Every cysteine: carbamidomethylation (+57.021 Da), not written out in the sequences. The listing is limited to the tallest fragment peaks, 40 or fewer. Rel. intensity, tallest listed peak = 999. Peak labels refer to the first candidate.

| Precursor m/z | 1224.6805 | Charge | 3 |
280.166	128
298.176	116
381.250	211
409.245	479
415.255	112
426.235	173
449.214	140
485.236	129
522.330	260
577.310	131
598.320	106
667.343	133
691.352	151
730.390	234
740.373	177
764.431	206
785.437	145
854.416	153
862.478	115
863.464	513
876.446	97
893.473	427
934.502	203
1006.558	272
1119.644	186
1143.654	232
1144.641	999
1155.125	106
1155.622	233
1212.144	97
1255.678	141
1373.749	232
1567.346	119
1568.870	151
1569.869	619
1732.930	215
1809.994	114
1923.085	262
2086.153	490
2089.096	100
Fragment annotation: 415.255 -> y4, 667.343 -> y6, 863.464 -> y8, 934.502 -> y9, 1144.641 -> y11, 1373.749 -> y13, 1569.869 -> y15, 785.437 -> y15²⁺, 1732.930 -> y16, 1155.125 -> y21²⁺, 1212.144 -> y22²⁺, 1567.346 -> y28²⁺, 1255.678 -> y12-NH3, 409.245 -> b4-NH3, 522.330 -> b5-NH3, 764.431 -> b7-NH3, 893.473 -> b8-NH3, 1006.558 -> b9-NH3, 1119.644 -> b10-NH3, 1809.994 -> b16-NH3, 1923.085 -> b17-NH3, 2086.153 -> b18-NH3, 280.166 -> int PVT-H2O, 298.176 -> int PVT, 381.250 -> int LAPV, 426.235 -> int LNPT, 449.214 -> int PVHN[Deamidated], 485.236 -> int LNQE, 577.310 -> int PTHQI, 740.373 -> int PTHQIY, 1155.622 -> y21²⁺ iso1
Candidates, best first:
#1 QALLLNQELLLNPTHQIYPVTQPLAPVHN[Deamidated]PISV (90%)
Modifications: deamidation on N29 | Elemental formula: C169H271N43O48 | Calculated monoisotopic mass: 3671.0087 Da | Precursor error: +3.0 ppm | Protein match: Beta-casein (CSN2, P05814) | Position in protein: 194-226 | Residues the ladder does not order: Q1-L5, N6-L11, P13-I17, P19-V20, T21-Q22, P23-L24, P26-V27, H28-N29, P30-V33

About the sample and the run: The sample derives from Homo sapiens. Sample conditions: material: breast milk. Fragmented by HCD.